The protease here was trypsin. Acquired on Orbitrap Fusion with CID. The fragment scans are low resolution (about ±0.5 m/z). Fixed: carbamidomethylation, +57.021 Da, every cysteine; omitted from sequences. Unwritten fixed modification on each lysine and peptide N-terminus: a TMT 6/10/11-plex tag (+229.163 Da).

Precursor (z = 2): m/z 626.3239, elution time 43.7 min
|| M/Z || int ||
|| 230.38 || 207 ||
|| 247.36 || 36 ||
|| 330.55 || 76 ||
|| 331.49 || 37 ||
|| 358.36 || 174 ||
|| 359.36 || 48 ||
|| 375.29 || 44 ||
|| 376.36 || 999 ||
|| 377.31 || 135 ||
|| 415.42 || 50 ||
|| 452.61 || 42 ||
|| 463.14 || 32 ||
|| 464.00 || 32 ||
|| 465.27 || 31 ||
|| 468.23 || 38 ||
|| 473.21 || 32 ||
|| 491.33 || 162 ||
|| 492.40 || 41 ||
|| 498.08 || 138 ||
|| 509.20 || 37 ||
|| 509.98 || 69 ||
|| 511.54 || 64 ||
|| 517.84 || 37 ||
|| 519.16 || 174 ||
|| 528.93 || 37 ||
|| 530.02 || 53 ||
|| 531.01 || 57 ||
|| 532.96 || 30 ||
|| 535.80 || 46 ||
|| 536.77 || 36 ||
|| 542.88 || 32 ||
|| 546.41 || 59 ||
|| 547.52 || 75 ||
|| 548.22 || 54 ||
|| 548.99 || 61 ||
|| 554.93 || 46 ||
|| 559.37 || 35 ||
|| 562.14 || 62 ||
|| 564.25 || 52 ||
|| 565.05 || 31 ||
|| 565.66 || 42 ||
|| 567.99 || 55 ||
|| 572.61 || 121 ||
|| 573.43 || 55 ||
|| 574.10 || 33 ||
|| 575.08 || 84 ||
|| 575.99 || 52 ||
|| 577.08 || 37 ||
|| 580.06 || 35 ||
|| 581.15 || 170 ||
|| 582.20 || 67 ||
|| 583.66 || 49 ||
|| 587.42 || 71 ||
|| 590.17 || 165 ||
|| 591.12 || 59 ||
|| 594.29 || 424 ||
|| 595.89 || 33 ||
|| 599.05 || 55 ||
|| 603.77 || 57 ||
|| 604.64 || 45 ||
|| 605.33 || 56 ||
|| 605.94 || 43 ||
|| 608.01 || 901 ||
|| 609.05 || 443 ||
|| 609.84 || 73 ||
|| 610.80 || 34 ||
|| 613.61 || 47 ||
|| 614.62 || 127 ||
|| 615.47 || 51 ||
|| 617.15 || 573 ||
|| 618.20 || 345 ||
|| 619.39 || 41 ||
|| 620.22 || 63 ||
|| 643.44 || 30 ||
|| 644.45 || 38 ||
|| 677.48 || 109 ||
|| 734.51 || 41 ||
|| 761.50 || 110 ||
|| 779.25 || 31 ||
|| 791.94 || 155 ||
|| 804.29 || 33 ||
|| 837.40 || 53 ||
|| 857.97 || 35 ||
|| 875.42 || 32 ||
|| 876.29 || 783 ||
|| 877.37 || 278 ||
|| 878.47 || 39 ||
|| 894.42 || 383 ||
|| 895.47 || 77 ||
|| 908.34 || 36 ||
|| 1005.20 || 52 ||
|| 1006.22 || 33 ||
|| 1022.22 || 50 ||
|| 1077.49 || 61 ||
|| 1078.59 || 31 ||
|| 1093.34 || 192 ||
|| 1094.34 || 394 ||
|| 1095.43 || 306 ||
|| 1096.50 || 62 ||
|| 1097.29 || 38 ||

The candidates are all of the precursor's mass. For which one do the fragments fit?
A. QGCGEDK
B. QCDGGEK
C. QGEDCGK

A, namely QGCGEDK.

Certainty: probable
Peak assignments: y1 = 376.36 | y2 = 491.33 | y4 = 677.48 | y5 = 837.40 | y6 = 894.42 | b1 = 358.36 | b2 = 415.42 | b3 = 575.08 | b5 = 761.50 | b6 = 876.29 | precursor-18^2+ = 617.15 | y1 isotope = 377.31 | y2 isotope = 492.40 | b6 isotope = 877.37 | y6 isotope = 895.47